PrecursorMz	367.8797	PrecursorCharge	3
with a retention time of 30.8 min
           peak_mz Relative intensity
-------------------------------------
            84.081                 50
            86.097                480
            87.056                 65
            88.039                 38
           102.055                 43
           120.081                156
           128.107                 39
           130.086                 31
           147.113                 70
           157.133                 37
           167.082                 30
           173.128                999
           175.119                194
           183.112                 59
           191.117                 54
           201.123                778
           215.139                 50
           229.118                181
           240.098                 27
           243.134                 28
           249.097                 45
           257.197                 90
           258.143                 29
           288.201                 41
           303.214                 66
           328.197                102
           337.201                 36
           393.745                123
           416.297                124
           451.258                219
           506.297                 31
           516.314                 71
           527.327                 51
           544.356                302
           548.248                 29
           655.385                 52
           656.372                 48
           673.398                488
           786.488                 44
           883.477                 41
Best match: SLDLEQLKR [firm]
Chemical formula: C47H84N14O16
Matched intensity: 84%
Organism: Sordaria macrospora
Measured neutral mass: 1100.617 Da
Peak assignments: 173.128 = a2, 201.123 = b2, 673.398 = y5, 86.097 = imm L/I, 544.356 = y4, 451.258 = y7^2, 175.119 = y1, 229.118 = LD internal, 416.297 = y3, 393.745 = y6^2, 328.197 = y5-18^2, 303.214 = y2, 183.112 = b2-18, 655.385 = y5-18, 527.327 = y4-17, 84.081 = imm K-17, 215.139 = LE-28 internal, 656.372 = y5-17, 786.488 = y6, 102.055 = imm E, 88.039 = imm D, 337.201 = y5^2, 243.134 = LE internal

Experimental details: Sample origin: Sordaria macrospora. The sample: strain: R19027 (wild type); genotype: wild type; genome: PRJNA391581; material: mycelium; time: 7 days; medium: BMM liquid medium; method: trypsin digestion, pH 8. Protein cleavage by trypsin.